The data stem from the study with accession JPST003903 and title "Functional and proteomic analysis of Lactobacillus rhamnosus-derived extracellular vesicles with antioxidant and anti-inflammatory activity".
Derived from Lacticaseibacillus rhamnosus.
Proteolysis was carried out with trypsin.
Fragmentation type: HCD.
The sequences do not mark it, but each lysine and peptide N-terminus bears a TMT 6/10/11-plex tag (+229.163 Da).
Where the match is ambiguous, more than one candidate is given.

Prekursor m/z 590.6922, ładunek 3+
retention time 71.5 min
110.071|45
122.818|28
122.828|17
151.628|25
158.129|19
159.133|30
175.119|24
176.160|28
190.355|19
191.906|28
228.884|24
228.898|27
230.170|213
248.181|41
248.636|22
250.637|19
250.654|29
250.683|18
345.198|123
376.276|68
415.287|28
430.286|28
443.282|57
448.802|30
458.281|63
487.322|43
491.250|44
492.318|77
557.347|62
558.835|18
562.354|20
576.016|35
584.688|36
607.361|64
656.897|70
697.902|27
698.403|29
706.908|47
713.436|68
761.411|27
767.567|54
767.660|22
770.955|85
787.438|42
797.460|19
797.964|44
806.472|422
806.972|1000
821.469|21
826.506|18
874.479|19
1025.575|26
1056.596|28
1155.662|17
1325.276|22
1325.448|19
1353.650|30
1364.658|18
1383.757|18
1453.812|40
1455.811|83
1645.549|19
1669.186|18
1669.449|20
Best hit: DIVTESYKK [confident]
Calculated monoisotopic mass: 1769.0543 Da
Intensity explained: 27%
Backbone bonds with an ion: 6 of 8
Protein: asparagine synthase (glutamine-hydrolyzing) (asnB, A0AAP8J0J7)
Taxon: Lacticaseibacillus rhamnosus
Stretches of unproven order: T4-E5, Y7-K8
Explained peaks: intact tag at 230.170 | b_1 at 345.198 | y_1 at 376.276 | a_2 at 430.286 | y_3²⁺ at 448.802 | b_2 at 458.281 | y_4²⁺ at 492.318 | b_3 at 557.347 | precursor-H2O³⁺ at 584.688 | y_6²⁺ at 607.361 | y_7²⁺ at 656.897 | b_8²⁺ at 697.902 | b_8²⁺+i at 698.403 | y_8²⁺ at 713.436 | b_5 at 787.438 | b_6 at 874.479